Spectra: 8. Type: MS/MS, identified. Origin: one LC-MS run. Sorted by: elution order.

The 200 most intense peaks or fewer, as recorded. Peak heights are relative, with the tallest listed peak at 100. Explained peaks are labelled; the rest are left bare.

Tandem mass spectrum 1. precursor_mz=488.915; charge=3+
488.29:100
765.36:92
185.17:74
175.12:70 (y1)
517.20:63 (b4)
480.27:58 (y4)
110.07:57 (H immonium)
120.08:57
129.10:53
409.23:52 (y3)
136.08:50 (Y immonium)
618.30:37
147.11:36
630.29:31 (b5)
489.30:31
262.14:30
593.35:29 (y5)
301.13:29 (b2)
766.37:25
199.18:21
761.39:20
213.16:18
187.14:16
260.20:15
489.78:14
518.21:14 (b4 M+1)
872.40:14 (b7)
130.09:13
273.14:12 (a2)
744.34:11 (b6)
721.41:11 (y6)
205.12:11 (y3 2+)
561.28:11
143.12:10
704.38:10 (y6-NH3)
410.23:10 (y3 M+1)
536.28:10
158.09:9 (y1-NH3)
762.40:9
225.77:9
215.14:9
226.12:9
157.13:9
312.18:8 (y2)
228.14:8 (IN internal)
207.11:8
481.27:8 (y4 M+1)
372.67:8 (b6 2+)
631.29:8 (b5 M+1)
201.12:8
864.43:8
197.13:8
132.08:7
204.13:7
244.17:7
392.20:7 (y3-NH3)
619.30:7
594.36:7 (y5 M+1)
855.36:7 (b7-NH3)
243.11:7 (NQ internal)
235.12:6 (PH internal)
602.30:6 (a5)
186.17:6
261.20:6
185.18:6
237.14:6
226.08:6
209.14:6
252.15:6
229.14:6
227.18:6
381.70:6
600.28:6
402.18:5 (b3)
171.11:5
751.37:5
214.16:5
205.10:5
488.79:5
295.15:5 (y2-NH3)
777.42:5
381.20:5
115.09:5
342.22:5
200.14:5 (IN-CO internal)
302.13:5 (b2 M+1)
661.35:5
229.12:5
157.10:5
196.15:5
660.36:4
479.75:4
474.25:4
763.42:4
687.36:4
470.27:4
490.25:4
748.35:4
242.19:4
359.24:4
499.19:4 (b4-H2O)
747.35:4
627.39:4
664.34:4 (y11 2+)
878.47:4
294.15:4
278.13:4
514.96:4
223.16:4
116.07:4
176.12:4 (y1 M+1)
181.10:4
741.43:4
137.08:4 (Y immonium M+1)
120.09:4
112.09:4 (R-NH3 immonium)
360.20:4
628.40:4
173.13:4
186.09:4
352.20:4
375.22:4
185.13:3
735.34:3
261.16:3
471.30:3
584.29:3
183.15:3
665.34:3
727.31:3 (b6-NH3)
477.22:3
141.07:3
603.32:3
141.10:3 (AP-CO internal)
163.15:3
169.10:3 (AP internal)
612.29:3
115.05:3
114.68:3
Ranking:
#1 HYTDINQLAPHR	99%
Chemical formula: C64H97N21O19
Theoretical neutral mass: 1463.7270 Da

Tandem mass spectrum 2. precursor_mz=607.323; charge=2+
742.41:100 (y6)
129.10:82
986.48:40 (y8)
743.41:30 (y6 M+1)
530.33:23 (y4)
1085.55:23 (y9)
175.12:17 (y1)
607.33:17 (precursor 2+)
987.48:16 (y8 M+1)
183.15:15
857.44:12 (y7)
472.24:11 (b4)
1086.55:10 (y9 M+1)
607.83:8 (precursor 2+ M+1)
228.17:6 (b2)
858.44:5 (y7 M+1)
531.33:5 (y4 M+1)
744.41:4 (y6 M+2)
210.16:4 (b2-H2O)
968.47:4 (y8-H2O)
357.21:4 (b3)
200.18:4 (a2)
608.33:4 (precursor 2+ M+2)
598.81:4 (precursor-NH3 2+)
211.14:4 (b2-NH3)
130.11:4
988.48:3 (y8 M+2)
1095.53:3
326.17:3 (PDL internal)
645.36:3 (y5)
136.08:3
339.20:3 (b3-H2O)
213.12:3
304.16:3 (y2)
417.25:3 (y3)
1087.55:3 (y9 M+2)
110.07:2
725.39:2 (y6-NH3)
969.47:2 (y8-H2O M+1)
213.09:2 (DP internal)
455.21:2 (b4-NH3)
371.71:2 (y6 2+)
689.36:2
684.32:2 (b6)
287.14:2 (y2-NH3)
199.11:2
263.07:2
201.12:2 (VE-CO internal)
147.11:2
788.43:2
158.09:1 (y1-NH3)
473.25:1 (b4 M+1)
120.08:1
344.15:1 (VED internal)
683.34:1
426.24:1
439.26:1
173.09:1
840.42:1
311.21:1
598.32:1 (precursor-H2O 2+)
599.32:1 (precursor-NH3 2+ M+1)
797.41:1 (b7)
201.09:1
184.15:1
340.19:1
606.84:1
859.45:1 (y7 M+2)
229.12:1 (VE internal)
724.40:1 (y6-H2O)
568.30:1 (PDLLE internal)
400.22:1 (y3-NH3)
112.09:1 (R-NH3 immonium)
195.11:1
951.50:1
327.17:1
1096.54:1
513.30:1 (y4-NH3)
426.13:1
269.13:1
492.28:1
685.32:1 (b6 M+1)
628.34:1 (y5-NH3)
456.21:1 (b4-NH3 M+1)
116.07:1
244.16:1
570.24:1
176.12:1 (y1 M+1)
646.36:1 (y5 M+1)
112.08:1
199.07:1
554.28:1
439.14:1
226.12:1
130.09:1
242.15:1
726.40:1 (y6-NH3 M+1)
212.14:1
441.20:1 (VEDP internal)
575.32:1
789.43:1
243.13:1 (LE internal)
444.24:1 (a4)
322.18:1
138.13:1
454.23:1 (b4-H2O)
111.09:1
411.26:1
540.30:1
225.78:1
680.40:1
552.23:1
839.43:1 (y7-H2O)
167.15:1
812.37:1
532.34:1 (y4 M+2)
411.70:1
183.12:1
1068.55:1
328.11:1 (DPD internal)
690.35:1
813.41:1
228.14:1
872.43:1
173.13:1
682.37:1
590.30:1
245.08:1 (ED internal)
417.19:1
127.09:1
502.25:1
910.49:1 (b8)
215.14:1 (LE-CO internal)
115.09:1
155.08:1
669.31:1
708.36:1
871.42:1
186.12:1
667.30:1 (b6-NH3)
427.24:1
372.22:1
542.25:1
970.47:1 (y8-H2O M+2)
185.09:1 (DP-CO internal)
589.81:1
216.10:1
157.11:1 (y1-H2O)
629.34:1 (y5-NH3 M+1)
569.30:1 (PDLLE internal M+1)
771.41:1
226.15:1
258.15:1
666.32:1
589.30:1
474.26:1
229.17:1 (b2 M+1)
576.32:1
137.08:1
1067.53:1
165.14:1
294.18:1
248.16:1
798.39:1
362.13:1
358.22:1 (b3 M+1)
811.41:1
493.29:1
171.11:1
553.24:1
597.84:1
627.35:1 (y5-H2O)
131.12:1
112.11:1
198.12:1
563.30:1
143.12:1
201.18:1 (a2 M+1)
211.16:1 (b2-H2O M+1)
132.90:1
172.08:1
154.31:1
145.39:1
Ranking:
#1 KVEDPDLLER	99%
Chemical formula: C52H88N14O19
Theoretical neutral mass: 1212.6350 Da

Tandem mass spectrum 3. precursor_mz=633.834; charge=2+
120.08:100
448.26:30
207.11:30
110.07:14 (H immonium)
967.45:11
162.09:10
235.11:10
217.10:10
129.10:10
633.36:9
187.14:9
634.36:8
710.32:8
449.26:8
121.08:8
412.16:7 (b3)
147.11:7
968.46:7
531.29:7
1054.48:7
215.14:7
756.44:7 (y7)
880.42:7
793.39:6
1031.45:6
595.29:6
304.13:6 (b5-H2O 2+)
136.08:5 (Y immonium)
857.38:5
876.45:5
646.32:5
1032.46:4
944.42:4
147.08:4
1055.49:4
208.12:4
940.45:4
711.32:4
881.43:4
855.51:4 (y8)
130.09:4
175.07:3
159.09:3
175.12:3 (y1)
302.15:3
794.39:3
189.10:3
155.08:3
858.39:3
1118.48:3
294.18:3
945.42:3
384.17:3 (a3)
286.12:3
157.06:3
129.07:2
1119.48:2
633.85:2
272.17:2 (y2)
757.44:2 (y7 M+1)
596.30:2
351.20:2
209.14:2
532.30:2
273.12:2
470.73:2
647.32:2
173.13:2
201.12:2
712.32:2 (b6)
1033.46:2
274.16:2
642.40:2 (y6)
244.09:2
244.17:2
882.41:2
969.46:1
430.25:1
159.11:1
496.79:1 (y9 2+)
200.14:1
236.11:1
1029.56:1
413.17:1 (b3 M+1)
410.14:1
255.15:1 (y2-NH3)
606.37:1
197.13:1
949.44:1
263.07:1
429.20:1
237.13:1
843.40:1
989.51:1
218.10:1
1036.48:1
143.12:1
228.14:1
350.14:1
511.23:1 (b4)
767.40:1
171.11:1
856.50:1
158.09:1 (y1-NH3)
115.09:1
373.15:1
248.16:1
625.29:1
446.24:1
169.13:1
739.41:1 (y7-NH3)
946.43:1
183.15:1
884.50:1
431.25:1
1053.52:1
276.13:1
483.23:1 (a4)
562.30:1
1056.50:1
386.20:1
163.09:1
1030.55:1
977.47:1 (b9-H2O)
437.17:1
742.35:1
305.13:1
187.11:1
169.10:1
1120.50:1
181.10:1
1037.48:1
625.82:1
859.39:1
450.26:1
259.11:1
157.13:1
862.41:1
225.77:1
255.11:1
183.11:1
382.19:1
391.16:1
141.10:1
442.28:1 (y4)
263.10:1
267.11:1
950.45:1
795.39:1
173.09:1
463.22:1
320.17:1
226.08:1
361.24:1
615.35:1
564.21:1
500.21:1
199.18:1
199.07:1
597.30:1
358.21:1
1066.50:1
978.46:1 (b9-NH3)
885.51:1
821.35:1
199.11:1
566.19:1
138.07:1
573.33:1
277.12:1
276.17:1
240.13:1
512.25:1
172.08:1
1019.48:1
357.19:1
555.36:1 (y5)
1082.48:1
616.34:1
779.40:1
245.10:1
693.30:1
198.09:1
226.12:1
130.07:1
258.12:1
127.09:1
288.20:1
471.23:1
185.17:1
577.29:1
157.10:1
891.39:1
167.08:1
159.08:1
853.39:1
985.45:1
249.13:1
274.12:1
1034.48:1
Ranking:
#1 (pyro)-QYHVNSLAVPR	90%
Chemical formula: C57H87N17O16
Theoretical neutral mass: 1265.6517 Da
Likely also present: FSSSFDM(ox)PGFK/2 at m/z 633.28, with 147.11 is y1, 235.11 is b2, 294.18 is y2, 351.20 is y3, 448.26 is y4, 595.29 is y5, 710.32 is y6, 857.38 is y7, 944.42 is y8, 1031.45 is y9, 1118.48 is y10

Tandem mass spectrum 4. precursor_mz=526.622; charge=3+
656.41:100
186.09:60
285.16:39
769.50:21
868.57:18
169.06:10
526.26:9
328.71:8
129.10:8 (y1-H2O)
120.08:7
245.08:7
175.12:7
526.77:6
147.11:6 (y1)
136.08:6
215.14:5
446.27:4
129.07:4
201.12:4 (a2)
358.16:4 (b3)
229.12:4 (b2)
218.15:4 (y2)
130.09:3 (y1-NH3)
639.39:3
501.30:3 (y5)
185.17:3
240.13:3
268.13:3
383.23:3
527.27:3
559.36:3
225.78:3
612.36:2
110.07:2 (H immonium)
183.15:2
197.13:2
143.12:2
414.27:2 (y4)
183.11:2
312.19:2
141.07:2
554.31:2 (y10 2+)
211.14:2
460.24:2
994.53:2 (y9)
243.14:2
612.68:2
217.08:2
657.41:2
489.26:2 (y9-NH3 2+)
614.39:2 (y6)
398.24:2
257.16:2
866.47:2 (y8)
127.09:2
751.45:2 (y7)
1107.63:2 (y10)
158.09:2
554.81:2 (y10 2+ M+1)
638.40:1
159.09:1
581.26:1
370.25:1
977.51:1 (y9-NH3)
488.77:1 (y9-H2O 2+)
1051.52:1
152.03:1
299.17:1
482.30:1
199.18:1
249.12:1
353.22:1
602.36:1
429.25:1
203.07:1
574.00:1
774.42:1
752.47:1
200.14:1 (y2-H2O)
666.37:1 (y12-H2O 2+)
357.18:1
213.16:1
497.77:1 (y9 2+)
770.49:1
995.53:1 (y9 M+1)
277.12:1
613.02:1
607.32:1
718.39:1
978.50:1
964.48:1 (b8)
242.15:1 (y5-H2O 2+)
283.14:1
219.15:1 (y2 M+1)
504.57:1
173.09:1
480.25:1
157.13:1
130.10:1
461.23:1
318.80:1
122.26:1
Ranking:
#1 IDEIIQDHISPVAK	90%
Chemical formula: C70H116N18O23
Theoretical neutral mass: 1576.8461 Da

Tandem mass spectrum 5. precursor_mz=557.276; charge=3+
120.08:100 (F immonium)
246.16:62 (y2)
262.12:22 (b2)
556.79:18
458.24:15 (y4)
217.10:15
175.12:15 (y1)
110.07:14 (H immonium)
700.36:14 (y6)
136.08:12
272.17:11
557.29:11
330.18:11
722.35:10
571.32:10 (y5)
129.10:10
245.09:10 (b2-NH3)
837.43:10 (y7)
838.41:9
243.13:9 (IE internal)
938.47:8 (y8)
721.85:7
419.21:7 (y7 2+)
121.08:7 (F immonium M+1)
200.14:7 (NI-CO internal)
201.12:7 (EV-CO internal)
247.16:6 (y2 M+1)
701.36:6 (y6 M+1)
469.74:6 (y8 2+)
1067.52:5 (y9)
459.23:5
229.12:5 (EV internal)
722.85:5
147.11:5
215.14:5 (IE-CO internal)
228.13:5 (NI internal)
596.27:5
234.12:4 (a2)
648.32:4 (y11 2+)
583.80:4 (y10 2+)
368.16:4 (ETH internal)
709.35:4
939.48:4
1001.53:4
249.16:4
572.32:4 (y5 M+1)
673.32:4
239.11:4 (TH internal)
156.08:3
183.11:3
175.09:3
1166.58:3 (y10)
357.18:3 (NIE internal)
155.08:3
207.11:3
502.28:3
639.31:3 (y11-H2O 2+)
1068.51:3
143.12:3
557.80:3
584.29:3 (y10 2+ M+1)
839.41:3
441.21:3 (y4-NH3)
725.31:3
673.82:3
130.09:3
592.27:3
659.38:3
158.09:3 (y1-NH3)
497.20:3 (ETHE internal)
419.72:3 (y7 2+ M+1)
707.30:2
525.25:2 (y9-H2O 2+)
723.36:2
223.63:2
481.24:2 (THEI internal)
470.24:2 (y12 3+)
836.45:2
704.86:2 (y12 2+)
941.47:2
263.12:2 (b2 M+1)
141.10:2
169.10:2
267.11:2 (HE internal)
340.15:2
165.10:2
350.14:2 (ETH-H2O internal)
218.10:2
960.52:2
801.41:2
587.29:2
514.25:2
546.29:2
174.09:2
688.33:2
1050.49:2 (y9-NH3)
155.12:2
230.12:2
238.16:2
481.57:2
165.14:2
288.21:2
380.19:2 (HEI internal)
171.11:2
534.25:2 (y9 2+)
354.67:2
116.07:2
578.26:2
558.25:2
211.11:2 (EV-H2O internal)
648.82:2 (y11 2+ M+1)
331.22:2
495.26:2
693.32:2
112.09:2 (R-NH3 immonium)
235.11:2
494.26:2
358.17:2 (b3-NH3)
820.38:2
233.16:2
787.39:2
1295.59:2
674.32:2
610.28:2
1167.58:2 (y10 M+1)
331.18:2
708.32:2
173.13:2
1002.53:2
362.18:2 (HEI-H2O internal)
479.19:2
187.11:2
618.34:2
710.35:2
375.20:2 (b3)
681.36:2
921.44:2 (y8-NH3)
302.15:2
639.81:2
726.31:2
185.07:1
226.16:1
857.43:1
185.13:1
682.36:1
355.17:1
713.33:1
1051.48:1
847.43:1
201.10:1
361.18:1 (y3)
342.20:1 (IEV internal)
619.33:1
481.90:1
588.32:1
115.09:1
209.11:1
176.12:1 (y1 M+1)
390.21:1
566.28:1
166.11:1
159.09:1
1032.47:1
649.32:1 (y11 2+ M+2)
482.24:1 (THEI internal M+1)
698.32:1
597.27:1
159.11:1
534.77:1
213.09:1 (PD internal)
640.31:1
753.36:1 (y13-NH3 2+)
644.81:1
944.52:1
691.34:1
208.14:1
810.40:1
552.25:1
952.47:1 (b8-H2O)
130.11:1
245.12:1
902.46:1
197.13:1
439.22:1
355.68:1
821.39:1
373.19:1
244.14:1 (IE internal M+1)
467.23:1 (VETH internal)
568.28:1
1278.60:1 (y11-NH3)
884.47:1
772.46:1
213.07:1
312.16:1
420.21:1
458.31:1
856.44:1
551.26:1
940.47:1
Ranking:
#1 FNIEVETHEIPDAR	99%
Chemical formula: C73H112N20O25
Theoretical neutral mass: 1668.8107 Da

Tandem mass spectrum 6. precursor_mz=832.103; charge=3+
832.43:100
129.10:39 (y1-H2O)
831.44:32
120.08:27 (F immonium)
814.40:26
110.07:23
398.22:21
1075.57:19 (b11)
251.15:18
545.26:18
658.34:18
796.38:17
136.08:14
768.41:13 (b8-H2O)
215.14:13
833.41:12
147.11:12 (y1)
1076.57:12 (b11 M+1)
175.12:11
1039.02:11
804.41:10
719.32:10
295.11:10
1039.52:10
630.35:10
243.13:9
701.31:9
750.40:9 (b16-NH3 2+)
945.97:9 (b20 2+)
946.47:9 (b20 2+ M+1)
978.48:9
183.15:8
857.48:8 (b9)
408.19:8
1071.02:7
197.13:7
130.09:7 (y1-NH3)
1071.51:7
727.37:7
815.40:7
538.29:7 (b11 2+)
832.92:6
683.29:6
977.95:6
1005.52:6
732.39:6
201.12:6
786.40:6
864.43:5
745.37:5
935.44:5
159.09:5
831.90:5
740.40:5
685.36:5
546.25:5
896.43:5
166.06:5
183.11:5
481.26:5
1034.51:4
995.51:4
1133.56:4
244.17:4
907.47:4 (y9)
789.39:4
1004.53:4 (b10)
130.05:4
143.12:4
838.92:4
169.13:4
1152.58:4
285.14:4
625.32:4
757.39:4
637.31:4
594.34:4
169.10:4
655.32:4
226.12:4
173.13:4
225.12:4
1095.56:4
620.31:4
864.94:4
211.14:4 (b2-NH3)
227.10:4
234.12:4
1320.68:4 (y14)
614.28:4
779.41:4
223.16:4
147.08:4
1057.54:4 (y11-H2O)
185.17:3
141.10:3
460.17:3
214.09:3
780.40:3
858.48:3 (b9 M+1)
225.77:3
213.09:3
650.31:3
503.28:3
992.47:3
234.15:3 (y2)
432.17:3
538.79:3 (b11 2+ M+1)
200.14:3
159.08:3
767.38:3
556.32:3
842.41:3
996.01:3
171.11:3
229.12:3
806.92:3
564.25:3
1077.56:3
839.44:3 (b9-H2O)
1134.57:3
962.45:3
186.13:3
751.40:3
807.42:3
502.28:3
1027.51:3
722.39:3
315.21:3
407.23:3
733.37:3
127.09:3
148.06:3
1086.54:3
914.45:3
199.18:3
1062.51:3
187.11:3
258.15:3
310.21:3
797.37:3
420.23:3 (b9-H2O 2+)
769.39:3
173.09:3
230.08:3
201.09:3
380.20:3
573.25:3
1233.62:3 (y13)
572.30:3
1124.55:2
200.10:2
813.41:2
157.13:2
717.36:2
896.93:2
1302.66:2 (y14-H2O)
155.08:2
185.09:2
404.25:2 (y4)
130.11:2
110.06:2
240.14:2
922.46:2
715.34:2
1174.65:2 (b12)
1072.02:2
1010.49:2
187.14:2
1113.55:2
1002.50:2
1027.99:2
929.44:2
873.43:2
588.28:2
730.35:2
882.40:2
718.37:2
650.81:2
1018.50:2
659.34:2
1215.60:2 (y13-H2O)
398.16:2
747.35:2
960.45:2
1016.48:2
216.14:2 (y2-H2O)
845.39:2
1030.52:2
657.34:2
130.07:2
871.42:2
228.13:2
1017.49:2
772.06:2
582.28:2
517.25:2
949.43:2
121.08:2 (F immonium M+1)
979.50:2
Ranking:
#1 KVEISGATAFAVSGTPADSTSIGLSK	90%
Chemical formula: C108H180N28O39
Theoretical neutral mass: 2493.2962 Da

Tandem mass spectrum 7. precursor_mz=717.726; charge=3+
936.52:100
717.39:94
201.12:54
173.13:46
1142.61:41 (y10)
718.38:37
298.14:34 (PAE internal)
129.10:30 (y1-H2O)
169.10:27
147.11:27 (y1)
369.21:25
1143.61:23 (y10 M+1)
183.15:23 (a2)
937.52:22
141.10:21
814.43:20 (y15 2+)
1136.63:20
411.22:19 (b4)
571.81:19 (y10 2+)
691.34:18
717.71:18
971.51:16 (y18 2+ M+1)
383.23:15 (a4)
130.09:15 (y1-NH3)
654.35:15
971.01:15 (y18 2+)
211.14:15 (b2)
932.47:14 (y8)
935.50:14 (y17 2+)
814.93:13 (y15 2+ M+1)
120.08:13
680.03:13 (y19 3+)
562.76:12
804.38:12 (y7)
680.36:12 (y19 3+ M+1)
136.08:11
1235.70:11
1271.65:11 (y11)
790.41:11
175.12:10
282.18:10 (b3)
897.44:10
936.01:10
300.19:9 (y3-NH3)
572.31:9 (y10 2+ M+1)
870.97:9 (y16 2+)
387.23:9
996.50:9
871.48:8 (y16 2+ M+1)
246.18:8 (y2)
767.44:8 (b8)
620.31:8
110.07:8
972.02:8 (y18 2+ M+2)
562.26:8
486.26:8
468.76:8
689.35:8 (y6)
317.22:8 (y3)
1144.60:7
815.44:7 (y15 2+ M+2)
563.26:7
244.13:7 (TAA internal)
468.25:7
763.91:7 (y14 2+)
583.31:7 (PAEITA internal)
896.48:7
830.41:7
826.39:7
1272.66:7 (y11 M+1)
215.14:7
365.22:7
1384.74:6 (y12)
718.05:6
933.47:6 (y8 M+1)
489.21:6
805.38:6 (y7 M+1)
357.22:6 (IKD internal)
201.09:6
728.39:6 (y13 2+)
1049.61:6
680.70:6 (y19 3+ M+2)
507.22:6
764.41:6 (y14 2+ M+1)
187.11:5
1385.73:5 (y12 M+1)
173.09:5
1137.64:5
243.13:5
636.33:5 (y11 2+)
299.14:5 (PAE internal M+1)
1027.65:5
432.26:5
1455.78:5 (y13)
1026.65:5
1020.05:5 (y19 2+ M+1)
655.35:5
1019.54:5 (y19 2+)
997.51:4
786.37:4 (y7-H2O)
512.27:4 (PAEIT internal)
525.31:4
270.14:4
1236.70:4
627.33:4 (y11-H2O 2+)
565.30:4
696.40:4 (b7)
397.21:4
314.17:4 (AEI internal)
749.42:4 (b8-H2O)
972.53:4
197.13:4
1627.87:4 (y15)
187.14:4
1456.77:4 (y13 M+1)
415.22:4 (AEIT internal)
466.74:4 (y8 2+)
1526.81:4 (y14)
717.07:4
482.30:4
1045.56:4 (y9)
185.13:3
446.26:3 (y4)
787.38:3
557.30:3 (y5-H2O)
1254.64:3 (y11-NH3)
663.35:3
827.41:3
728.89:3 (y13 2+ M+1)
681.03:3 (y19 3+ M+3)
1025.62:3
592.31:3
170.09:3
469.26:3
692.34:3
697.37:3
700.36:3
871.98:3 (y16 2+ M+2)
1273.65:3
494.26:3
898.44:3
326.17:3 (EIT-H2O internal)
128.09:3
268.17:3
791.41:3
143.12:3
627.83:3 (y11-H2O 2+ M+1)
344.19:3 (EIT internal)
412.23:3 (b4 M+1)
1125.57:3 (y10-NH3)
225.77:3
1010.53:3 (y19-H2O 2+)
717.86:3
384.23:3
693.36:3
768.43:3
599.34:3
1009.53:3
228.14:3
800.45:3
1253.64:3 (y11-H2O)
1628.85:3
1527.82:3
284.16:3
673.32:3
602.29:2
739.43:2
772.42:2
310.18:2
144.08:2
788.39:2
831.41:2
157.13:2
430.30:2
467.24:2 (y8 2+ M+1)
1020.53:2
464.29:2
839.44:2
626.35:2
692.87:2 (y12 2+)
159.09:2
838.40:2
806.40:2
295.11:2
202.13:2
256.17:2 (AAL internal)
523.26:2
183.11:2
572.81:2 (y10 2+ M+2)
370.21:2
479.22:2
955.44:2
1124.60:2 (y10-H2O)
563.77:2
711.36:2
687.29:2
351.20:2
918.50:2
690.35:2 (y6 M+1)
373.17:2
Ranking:
#1 IPAEITAALEPIKDNEEAVK	99%
Chemical formula: C95H159N23O33
Theoretical neutral mass: 2150.1471 Da

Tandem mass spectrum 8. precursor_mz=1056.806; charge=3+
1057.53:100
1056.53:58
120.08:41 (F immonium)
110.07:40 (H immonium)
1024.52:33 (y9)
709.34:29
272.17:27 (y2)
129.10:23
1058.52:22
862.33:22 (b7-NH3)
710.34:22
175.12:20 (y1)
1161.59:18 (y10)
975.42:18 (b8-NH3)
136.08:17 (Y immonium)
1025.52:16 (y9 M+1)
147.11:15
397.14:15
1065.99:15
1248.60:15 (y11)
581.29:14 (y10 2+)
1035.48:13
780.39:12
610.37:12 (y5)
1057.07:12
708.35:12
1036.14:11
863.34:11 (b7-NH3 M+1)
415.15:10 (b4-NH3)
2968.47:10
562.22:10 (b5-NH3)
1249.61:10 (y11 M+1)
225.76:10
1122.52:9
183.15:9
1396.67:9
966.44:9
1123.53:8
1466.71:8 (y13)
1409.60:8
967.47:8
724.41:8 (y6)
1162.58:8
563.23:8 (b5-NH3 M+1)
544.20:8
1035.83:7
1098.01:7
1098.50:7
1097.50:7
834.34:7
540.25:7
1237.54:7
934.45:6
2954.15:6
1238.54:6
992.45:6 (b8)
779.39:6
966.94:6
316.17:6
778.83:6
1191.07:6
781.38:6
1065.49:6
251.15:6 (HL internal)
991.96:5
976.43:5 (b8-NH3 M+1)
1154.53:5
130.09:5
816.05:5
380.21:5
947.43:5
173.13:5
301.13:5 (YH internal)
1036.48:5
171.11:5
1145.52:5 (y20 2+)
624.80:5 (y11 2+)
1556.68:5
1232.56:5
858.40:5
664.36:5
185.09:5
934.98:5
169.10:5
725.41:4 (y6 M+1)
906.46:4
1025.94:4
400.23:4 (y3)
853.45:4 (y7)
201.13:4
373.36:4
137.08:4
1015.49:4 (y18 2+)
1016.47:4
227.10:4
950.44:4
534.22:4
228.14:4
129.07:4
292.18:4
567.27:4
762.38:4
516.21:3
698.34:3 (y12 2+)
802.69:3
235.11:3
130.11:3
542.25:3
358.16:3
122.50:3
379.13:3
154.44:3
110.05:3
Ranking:
#1 QDSTFYHLFNGNFMAFSHGNENPLQPR	90%
Chemical formula: C142H198N40O42S
Theoretical neutral mass: 3167.4308 Da

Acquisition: Proteins were digested with trypsin. Fragmented by HCD.